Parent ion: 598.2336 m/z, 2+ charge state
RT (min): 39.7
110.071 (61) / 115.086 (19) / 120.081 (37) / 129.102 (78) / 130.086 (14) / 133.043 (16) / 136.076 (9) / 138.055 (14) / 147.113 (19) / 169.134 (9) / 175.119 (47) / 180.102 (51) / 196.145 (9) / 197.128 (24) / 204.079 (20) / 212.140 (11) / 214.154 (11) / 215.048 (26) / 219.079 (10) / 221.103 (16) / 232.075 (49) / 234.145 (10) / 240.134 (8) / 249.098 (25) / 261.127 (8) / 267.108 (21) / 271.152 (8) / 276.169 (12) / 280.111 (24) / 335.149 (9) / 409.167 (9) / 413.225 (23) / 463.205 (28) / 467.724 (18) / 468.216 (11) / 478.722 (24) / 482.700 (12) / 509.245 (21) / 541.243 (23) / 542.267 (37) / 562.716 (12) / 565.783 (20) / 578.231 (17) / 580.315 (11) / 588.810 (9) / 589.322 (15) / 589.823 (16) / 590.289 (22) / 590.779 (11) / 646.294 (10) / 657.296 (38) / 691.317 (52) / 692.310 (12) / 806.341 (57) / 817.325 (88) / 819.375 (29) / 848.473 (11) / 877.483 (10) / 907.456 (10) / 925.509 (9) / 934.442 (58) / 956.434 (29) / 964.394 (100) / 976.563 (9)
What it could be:
1) AC(+57.02)FC(+57.02)DEHTR - 0.99
Modifications: carbamidomethylation on C2 and carbamidomethylation on C4; Chemical formula: C47H70N16O17S2; Calculated mass: 1194.4546 Da; Precursor error: -1.7 ppm; Matched intensity: 36%; Bond coverage: 8 of 8; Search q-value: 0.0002; Protein's organism: Mus musculus; Neutral mass: 1194.453 Da
Ions assigned: 110.071 -> imm H, 120.081 -> imm F, 133.043 -> imm C(cam), 175.119 -> y1, 204.079 -> a2, 232.075 -> b2, 276.169 -> y2, 409.167 -> y6^2, 413.225 -> y3, 482.700 -> y7^2, 542.267 -> y4, 562.716 -> y8^2, 657.296 -> y5, 817.325 -> y6, 964.394 -> y7
Likely also present: IM(+15.99)KDLDQC(+57.02)R (2+), giving 261.127 -> b2, 335.149 -> y2, 463.205 -> y3, 578.231 -> y4, 691.317 -> y5, 806.341 -> y6, 934.442 -> y7

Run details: Biological source: Mus musculus. The proteins had been digested by trypsin. Recorded with HCD fragmentation (instrument: Orbitrap Exploris 480).